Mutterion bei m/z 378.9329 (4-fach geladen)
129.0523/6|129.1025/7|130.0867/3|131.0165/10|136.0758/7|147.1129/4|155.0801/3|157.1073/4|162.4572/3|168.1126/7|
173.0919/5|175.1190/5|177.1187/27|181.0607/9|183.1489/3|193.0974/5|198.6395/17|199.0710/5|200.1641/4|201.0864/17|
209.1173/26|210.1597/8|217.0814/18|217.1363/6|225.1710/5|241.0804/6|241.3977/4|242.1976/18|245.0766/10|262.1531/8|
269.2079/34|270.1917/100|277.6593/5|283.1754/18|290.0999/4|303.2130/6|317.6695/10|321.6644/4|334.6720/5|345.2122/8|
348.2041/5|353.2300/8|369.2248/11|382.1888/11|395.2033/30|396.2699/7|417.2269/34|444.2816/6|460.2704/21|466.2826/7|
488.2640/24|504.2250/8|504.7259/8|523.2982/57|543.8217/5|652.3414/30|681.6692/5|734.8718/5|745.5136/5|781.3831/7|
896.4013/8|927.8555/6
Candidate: RLM[+15.9949]AEDEEGYRK
Certainty: very high
Competing matches: none
PTMs: oxidation on M3
Chemical formula: C62H101N19O23S
Precursor error: -0.9 ppm
Cleavages seen: 9 of 11
Fragment matches: b2 270.1917, y4 523.2982, b3 417.2269, y5 652.3414, b3++ 209.1173, b4 488.2640, a4 460.2704, a2 242.1976, int ED-CO 217.0814, int AE 201.0864, y6-H2O++ 382.1888, y5-H2O++ 317.6695, int ED 245.0766, y7 896.4013, y8-H2O++ M+1 504.7259, y8-H2O++ 504.2250, y4++ 262.1531, b3-CH4SO 353.2300, y6 781.3831, y1-H2O 129.1025, immonium Y 136.0758, y2 303.2130, int AE-CO 173.0919, y1 147.1129, y1-NH3 130.0867

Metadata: The specimen is from Homo sapiens. Proteolysis: trypsin. Frag. method: HCD.